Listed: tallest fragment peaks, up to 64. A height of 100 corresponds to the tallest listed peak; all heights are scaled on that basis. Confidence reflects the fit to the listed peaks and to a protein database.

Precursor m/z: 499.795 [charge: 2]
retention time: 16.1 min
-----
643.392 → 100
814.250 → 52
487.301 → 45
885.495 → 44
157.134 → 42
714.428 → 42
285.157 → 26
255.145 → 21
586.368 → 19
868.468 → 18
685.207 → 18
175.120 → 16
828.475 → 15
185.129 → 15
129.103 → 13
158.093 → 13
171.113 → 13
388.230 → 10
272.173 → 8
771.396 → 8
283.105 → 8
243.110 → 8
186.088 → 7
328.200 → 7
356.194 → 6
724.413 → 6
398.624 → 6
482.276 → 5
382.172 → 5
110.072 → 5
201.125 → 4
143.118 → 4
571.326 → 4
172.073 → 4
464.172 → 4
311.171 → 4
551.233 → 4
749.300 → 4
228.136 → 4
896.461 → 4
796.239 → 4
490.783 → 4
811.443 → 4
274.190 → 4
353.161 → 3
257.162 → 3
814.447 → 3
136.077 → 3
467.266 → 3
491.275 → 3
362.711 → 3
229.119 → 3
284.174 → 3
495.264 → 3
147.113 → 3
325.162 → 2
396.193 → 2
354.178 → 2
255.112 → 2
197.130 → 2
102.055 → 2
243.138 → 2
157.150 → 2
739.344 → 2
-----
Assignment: LGNAGVVNVR
Conf.: 99%
Lower-ranked matches: nothing close
Modified residues: none; Chemical formula: C42H75N15O13; Monoisotopic mass: 997.5669 Da; Bond coverage: 9 of 9; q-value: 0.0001
Assignments:
* 143.118 = a2
* 158.093 = y1-NH3
* 171.113 = b2
* 172.073 = int GN
* 175.120 = y1
* 186.088 = int NA
* 228.136 = int AGV
* 243.110 = int GNA
* 257.162 = a3
* 274.190 = y2
* 285.157 = b3
* 328.200 = a4
* 356.194 = b4
* 388.230 = y3
* 396.193 = b5-NH3
* 487.301 = y4
* 490.783 = precursor-H2O(2+)
* 491.275 = precursor-NH3(2+)
* 495.264 = b6-NH3
* 586.368 = y5
* 643.392 = y6
* 714.428 = y7
* 811.443 = y8-NH3
* 828.475 = y8
* 868.468 = y9-NH3
* 885.495 = y9

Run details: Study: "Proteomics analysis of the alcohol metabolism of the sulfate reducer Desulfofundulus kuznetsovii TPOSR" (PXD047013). The specimen is from Desulfofundulus sp. TPOSR. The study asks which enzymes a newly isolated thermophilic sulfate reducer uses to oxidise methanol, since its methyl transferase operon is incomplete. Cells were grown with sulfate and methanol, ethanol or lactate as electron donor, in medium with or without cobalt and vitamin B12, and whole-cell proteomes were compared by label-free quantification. The peptides result from digestion with trypsin. Spectra were recorded on Orbitrap Exploris 480 using HCD fragmentation.